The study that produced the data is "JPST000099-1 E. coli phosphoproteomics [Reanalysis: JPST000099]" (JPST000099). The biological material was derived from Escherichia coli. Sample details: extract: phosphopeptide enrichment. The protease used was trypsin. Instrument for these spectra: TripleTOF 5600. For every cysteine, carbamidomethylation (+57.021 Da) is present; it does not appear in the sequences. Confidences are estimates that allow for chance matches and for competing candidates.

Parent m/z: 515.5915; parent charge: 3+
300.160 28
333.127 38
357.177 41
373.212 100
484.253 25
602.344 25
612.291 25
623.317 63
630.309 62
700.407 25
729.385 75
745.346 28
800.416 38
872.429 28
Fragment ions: 300.160 b3, 333.127 internal GGM[+15.9949]A, 373.212 y3, 484.253 y4-NH3, 612.291 y5-H2O, 623.317 y12 2+, 630.309 y5, 729.385 y6, 745.346 b8, 800.416 y7
Suggested sequence: GEILGGM[+15.9949]AAVEQPEK, good, 90%
Chemical formula: C65H109N17O24S
Calculated monoisotopic mass: 1543.7552 Da
Precursor mass error: -1.6 ppm
Intensity explained: 80%
Backbone bonds with an ion: 5 of 14
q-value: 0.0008
Organism: Escherichia coli
Residues the ladder does not order: G1-I3, L4-A8, E11-Q12, P13-K15